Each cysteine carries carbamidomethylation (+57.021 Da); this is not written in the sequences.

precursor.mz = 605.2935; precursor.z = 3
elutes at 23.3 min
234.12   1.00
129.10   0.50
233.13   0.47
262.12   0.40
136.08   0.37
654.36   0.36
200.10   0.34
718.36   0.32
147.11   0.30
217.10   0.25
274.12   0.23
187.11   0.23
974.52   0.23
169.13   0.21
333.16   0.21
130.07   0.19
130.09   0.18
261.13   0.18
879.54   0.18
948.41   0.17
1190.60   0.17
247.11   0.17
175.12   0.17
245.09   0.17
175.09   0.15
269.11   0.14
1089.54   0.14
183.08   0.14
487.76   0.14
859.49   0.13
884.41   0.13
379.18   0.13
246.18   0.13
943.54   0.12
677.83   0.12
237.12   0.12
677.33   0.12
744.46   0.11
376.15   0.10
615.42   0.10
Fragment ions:
129.10 y1-H2O+
130.09 y1-NH3+
136.08 imm Y
147.11 y1+
200.10 int. AQ
234.12 a2+
245.09 b2-NH3+
246.18 y2+
262.12 b2+
333.16 b3+
487.76 y9++
615.42 y6+
677.33 y12++
677.83 y12++ M+1
744.46 y7+
859.49 y8+
974.52 y9+
1089.54 y10+
1190.60 y11+
Likeliest peptide: NFAQYTDN(+0.98)DEGKALVK
Reliability: 99%
Formula: C79H120N20O29 | Cleavages seen: 11 of 15 | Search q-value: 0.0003 | Protein: Phosphoenolpyruvate carboxykinase (ATP) (pckA, B6EGP7) | Protein's organism: Aliivibrio salmonicida | Measured neutral mass: 1812.859 Da | Order taken from the database: N1-F2, G11-L14

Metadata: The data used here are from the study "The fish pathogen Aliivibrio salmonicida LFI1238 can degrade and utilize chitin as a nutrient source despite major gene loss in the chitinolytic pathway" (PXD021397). Material from Aliivibrio salmonicida LFI1238 was analysed. Sample details: strain: LFI1238; medium: minimal medium with 1% beta-chitin as sole carbon source; time: mid-exponential phase. The proteins had been digested by trypsin. Precursors were fragmented using HCD; instrument: Q Exactive.